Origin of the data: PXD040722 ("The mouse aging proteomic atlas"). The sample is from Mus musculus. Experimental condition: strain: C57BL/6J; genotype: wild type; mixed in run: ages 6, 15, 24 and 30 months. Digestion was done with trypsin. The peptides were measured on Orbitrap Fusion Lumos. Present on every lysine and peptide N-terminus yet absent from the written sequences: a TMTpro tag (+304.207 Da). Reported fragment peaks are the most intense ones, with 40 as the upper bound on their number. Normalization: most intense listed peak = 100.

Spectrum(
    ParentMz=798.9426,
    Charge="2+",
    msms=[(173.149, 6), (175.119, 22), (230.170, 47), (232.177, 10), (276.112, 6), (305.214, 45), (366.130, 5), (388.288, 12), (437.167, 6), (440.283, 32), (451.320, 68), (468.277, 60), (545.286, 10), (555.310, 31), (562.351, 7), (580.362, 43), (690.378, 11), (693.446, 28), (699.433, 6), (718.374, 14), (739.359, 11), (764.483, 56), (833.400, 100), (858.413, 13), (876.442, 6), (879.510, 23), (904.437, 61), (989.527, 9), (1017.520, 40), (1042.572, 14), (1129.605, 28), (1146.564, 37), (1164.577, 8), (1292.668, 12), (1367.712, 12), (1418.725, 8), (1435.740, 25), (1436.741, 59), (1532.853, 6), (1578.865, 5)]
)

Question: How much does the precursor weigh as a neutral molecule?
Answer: Evaluating 2 × (m/z − 1.00728) gives 1595.871 Da.

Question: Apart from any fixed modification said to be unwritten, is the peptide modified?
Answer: No modification to report.

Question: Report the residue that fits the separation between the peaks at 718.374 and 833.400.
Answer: Taking the difference yields 115.026, in agreement with aspartate (D), residue mass 115.027.

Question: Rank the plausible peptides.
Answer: YSYDALEK (confident)

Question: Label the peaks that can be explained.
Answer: b4 at 833.40, y1 at 451.32, b5 at 904.44, b1 at 468.28, y4 at 764.48, tag ion at 305.21, y2 at 580.36, b6 at 1017.52, b7 at 1146.56, a1 at 440.28, b2 at 555.31, y7 at 1129.61, y3 at 693.45, y5 at 879.51, b3 at 718.37, y6 at 1042.57, a3 at 690.38, a6 at 989.53, y2-H2O at 562.35, internal SYDA at 437.17, a5 at 876.44, internal SYD at 366.13

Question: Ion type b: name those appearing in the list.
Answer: b1, b2, b3, b4, b5, b6 and b7.

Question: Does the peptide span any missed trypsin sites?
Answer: None present.

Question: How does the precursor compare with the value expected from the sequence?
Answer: Computed m/z 798.9419, giving +0.9 ppm error.

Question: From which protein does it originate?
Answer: Endoplasmic reticulum transmembrane helix translocase (Atp13a1, Q9EPE9), residues 176 to 183; it is shared, with other genes numbering 1.